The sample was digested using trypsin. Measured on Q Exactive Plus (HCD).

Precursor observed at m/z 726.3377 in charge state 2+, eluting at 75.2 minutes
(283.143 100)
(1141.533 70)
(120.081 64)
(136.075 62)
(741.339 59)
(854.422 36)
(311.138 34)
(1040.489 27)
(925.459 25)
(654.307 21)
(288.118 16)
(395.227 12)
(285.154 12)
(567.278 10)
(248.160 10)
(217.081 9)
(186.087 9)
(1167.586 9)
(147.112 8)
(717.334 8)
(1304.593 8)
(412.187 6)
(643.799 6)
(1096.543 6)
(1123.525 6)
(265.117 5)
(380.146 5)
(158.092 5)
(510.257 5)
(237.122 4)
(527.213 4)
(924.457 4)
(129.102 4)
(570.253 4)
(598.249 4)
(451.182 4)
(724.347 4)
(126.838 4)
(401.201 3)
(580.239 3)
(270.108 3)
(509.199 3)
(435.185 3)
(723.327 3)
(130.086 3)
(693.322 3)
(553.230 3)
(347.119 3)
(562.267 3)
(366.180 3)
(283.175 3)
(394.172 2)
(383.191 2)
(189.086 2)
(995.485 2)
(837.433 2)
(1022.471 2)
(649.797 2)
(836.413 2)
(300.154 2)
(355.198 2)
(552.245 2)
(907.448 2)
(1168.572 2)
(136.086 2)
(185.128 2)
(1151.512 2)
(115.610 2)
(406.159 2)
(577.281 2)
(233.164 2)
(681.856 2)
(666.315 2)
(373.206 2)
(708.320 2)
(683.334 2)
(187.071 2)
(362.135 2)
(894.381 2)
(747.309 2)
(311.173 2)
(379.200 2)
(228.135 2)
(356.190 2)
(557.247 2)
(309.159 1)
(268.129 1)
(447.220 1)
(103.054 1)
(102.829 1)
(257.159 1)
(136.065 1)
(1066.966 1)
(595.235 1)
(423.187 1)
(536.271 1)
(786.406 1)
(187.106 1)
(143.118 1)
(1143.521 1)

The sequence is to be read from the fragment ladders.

With m/z 726.3377 and charge 2+, the precursor has a neutral mass of 1450.661 Da.

y series | from C-terminus | start H2O + H+ (19.018):
y1 147.112: +128.094 = K
y2 248.160: +101.048 = T
y3 395.227: +147.067 = F
y4 510.257: +115.030 = D
y5 567.278: +57.021 = G
y6 654.307: +87.029 = S
y7 741.339: +87.032 = S
y8 854.422: +113.083 = L/I
y9 925.459: +71.037 = A
y10 1040.489: +115.030 = D
y11 1141.533: +101.044 = T
y12 1304.593: +163.060 = Y
Difference between MH+ and the last y ion: 147.08 = F

The b ions, taken from the N-terminus, build up from a proton (1.007):
b2 311.138: +310.131 = a mass that would fit F + Y
b3 412.187: +101.049 = T
b4 527.213: +115.026 = D
b5 598.249: +71.036 = A

It matches FYTDALSSGDFTK, which is 1450.662 Da by calculation. Note that the steps do not separate L from I.

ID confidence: 0.99
Assignments: y1 at 147.112 | y2 at 248.160 | y3 at 395.227 | y4 at 510.257 | y5 at 567.278 | y6 at 654.307 | y7 at 741.339 | y8 at 854.422 | y9 at 925.459 | y10 at 1040.489 | y11 at 1141.533 | y12 at 1304.593 | b2 at 311.138 | b3 at 412.187 | b4 at 527.213 | b5 at 598.249 | y1-H2O at 129.102 | y1-NH3 at 130.086 | y7-H2O at 723.327 | y8-H2O at 836.413 | y9-H2O at 907.448 | y10-H2O at 1022.471 | y11-H2O at 1123.525 | y11-H2O(2+) at 562.267 | y12-H2O(2+) at 643.799 | b3-H2O at 394.172 | b4-H2O at 509.199 | b5-H2O at 580.239 | b6-H2O at 693.322 | a2 at 283.143 | a5 at 570.253 | prec-H2O(2+) at 717.334 | internal AL at 185.128 | internal DA at 187.071 | internal TD-CO at 189.086 | internal TD at 217.081 | internal YT-CO at 237.122 | internal YT at 265.117 | internal TDA-H2O at 270.108 | internal TDA at 288.118 | internal DAL at 300.154 | internal SSGD at 347.119 | internal YTD-H2O at 362.135 | internal YTD at 380.146 | internal TDAL at 401.201 | internal YTDA at 451.182 | imm(F) at 120.081 | imm(Y) at 136.075
Likely co-fragmented peptide: NAVATASIFTAEEK (2+, m/z 726.37): b2 at 186.087 | b3 at 285.154 | b4 at 356.190 | y5 at 577.281 | y6 at 724.347 | y7 at 837.433 | y10 at 1096.543 | y11 at 1167.586